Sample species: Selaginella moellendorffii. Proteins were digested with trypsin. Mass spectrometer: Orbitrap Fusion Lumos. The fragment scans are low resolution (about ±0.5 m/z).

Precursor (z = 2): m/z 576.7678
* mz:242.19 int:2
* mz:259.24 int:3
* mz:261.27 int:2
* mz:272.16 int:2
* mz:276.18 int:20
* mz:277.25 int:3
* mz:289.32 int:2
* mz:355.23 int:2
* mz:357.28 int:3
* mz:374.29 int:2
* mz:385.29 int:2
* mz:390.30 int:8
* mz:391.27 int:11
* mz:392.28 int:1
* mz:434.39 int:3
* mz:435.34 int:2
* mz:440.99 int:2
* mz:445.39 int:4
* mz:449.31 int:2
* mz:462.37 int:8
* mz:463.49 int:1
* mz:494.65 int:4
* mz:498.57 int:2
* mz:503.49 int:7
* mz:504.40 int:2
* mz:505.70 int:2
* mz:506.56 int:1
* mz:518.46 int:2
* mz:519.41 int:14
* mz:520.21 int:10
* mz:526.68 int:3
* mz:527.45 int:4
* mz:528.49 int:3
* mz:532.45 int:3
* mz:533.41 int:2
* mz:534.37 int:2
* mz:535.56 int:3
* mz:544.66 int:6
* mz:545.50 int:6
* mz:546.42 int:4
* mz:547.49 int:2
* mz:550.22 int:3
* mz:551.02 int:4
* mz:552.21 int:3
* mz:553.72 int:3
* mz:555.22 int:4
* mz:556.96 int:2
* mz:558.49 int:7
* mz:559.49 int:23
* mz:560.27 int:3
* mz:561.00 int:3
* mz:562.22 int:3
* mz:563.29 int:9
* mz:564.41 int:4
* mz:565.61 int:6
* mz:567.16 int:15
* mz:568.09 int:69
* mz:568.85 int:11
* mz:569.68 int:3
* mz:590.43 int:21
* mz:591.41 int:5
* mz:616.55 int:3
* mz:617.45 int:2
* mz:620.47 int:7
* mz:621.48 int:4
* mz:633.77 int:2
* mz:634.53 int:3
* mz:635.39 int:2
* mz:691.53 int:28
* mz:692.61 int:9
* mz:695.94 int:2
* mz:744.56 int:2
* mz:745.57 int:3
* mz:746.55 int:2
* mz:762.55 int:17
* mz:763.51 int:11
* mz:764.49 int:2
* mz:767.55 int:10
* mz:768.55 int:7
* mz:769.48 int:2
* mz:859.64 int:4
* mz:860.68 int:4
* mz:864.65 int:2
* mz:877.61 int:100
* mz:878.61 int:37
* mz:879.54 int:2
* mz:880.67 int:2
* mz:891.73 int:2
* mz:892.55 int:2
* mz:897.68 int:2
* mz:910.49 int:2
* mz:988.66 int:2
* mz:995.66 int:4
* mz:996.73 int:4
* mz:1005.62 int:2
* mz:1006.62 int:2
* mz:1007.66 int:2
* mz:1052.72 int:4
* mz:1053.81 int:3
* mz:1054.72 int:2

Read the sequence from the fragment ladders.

The precursor ion (m/z 576.7678, charge 2+) has a neutral mass of 1151.521 Da.

y series, C-terminal end first, starting from the mass of water plus a proton (19.018):
y(n) 390.30: +371.28 = residues left unassigned
y(n) 519.41: +129.11 = E
y(n) 590.43: +71.02 = A
y(n) 691.53: +101.10 = T
y(n) 762.55: +71.02 = A
y(n) 877.61: +115.06 = D
y(n) 1005.62: +128.01 = K/Q
The whole peptide (MH+) lies 146.91 above the last y ion, matching F

b series | from N-terminus | start H+ (1.007):
b2 276.18: +275.17 = a gap that fits F + K/Q, or K/Q + M(+15.99) (order open)
b3 391.27: +115.09 = D
b4 462.37: +71.10 = A
b5 563.29: +100.92 = T
b6 634.53: +71.24 = A
b7 763.51: +128.98 = E
Last b -> MH+ - H2O (whole peptide): 371.01 = residues left unassigned

The steps fix F(K/Q)DATAE[371.28 Da], where a mass stands for residues that they leave open.

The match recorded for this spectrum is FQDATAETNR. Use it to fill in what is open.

TNR weighs 371.192, for the gap of 371.28.
Whole peptide: calculated 1151.521 Da, measured 1151.521.

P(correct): 0.99
Matched peaks: 390.30 = y(3) | 519.41 = y(4) | 590.43 = y(5) | 691.53 = y(6) | 762.55 = y(7) | 877.61 = y(8) | 1005.62 = y(9) | 276.18 = b(2) | 391.27 = b(3) | 462.37 = b(4) | 563.29 = b(5) | 634.53 = b(6) | 763.51 = b(7) | 744.56 = y(7)-H2O | 259.24 = b(2)-NH3 | 445.39 = b(4)-NH3 | 434.39 = a(4) | 568.09 = precursor-H2O 2+ | 392.28 = b(3) isotope | 463.49 = b(4) isotope | 564.41 = b(5) isotope | 591.41 = y(5) isotope | 635.39 = b(6) isotope | 692.61 = y(6) isotope | 764.49 = b(7) isotope | 878.61 = y(8) isotope